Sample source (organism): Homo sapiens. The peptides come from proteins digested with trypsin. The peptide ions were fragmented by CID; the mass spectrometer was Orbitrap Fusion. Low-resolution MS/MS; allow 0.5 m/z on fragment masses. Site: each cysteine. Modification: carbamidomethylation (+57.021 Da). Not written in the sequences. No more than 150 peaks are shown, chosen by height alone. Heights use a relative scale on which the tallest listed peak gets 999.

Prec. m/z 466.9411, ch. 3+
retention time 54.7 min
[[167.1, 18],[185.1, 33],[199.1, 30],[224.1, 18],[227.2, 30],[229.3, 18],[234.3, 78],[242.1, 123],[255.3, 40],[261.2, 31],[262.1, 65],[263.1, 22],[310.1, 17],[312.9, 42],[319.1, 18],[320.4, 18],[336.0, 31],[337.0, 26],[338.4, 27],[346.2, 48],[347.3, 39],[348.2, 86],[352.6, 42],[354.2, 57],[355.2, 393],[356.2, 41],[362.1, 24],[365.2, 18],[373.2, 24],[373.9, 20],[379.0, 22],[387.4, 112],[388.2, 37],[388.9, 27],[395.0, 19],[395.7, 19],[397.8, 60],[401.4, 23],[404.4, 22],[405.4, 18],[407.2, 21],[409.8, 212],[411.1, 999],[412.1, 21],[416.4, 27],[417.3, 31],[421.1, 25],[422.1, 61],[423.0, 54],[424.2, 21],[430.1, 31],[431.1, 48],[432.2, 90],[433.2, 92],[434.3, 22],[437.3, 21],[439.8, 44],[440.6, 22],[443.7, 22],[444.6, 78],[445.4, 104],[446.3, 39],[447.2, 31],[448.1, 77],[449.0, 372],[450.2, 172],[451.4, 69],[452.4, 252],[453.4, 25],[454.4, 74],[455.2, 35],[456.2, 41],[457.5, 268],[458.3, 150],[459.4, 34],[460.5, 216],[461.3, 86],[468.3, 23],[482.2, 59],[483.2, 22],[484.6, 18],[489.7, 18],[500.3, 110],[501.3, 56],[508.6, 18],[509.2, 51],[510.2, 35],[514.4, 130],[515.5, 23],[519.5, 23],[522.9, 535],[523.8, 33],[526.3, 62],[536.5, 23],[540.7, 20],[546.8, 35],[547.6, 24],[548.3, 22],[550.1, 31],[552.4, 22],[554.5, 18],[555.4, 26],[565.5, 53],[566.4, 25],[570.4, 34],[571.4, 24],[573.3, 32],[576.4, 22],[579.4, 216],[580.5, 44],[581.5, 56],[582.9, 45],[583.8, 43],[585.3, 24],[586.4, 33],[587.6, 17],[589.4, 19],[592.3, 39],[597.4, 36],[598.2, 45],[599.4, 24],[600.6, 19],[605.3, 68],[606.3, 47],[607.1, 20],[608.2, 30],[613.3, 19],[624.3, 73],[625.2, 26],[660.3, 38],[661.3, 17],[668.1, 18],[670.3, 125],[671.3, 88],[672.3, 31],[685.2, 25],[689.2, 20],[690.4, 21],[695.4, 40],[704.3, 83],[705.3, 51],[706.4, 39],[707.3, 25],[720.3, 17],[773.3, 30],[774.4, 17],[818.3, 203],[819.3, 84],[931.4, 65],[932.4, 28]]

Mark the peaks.
185.1,y1
242.1,y2
355.2,y3
581.5,y5
695.4,y6
348.2,y6^2+
407.2,b4
704.3,b7
818.3,b8
931.4,b9
522.9,b10^2+
579.4,b11^2+
409.8,b8^2+ or y11^3+
356.2,y3 isotope
819.3,b8 isotope
932.4,b9 isotope

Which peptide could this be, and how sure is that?
DGHPVVVNILIGR(+10) (almost certain)

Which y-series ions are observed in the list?
y1, y2, y3, y5 and y6.

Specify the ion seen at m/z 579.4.
What appears at m/z 579.4 is b11^2+, namely the first 11 residues (DGHPVVVNILI), charge 2+.

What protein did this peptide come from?
2-hydroxyacyl-CoA lyase 2 (ILVBL, A1L0T0), residues 610 to 622.